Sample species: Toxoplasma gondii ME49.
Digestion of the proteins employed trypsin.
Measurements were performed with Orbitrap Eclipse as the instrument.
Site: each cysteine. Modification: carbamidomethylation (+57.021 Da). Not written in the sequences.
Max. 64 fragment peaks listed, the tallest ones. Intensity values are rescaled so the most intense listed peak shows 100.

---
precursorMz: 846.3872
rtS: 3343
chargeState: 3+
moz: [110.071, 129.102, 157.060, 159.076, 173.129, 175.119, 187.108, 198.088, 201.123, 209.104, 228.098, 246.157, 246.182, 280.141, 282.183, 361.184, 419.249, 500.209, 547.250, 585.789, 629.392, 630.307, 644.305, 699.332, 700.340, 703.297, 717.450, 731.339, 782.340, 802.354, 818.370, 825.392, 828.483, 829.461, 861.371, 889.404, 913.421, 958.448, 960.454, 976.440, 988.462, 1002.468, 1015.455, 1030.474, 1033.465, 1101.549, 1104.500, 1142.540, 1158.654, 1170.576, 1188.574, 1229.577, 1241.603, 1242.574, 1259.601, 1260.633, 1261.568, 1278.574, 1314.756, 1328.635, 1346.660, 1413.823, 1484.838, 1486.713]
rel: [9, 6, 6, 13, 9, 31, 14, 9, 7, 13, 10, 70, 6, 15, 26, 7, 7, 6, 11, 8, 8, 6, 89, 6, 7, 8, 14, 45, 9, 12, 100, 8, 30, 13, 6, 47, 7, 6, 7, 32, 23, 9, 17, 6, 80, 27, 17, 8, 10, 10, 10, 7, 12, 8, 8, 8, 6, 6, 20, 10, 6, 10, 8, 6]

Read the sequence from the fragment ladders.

Neutral precursor mass: 2536.140 Da, from m/z 846.3872 at charge 3+.

Starting from water plus a proton (19.018), the y series reads from the C-terminus:
y1 175.119: +156.101 = R
y2 246.157: +71.038 = A
y3 361.184: +115.027 = D
y ion 547.250: +186.066 = a gap that could be W, or A + D, or E + G
y ion 644.305: +97.055 = P
y ion 731.339: +87.034 = S
y ion 818.370: +87.031 = S
y ion 889.404: +71.034 = A
y ion 976.440: +87.036 = S
y ion 1033.465: +57.025 = G
y ion 1104.500: +71.035 = A
y ion 1278.574: +174.074 = possibly S + S
Remaining mass between the last y ion and MH+: 1258.57 = residues left unassigned

b ladder, starting at 1.007 for a proton, read from the N-terminus:
b2 187.108: +186.101 = a gap that could be S + V
b ion 825.392: +638.284 = residues left unassigned
b ion 988.462: +163.070 = Y
b ion 1101.549: +113.087 = L/I
b ion 1188.574: +87.025 = S
b ion 1259.601: +71.027 = A

Sequence with mass gaps: [186.101][638.284]YLSA[174.074]AGSASSP[186.066]DAR. Mass does not tell L from I, so L stands for either.

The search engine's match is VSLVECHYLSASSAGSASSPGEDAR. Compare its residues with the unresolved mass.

186.101: VS, 186.100 by calculation
638.284: LVEC[Carbamidomethyl]H, 638.285 by calculation
174.074: SS, 174.064 by calculation
186.066: GE, 186.064 by calculation
Peptide mass: 2536.150 Da (calculated).

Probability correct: 99%
Peak identities:
- y8, 818.370
- y6, 644.305
- y11, 1033.465
- y2, 246.157
- y9, 889.404
- y7, 731.339
- y10, 976.440
- y1, 175.119
- b9, 1101.549
- b3-H2O, 282.183
- b8, 988.462
- y11-H2O, 1015.455
- y12, 1104.500
- b2, 187.108
- internal-SA, 159.076
- b11-H2O, 1241.603
- y5, 547.250
- b10, 1188.574
- b12-H2O, 1328.635
- b10-H2O, 1170.576
- Imm-H, 110.071
- internal-SL-CO, 173.129
- b7, 825.392
- b10-H2O²⁺, 585.789
- b11, 1259.601
- internal-SL, 201.123
- y3, 361.184
- y14, 1278.574
- b11²⁺, 630.307
- b14-H2O, 1486.713
- b12, 1346.660